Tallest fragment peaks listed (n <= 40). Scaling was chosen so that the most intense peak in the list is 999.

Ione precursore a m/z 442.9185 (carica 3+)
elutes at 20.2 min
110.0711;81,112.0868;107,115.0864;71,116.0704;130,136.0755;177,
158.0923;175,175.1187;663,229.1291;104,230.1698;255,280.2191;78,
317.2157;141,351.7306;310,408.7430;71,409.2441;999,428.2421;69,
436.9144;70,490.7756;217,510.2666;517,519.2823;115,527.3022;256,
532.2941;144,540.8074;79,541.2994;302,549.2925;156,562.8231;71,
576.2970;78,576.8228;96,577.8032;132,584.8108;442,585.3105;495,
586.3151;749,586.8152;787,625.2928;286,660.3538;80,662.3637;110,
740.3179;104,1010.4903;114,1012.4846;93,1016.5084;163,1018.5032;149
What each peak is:
175.1187	y1
510.2666	y4
625.2928	y5
740.3179	y6
351.7306	b2++
409.2441	b3++
490.7756	b4++
541.2994	b5++
576.8228	b6++
158.0923	y1-NH3
229.1291	y2-NH3
532.2941	b5-H2O++
436.9144	p-H2O+++
112.0868	Imm-R-NH3
136.0755	Imm-Y
230.1698	whole tag
Best candidate: [+229.1629]-K[+229.1629]DDYTAR
Probability correct: 0.99
PTMs: a TMT 6/10/11-plex tag on the N-terminus and a TMT 6/10/11-plex tag on K1
Calculated monoisotopic mass: 1325.7345 Da
Error: -0.6 ppm
Matched intensity: 49%
Bonds covered: 6 of 6
Order not fixed by the main ion series: none

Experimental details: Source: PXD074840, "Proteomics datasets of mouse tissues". Taxon: Mus musculus. Conditions of this sample: strain: C57BL/6N; sex: male and female mixed in TMT set. Proteolysis was carried out with trypsin. Data were collected with HCD fragmentation on Orbitrap Exploris 240.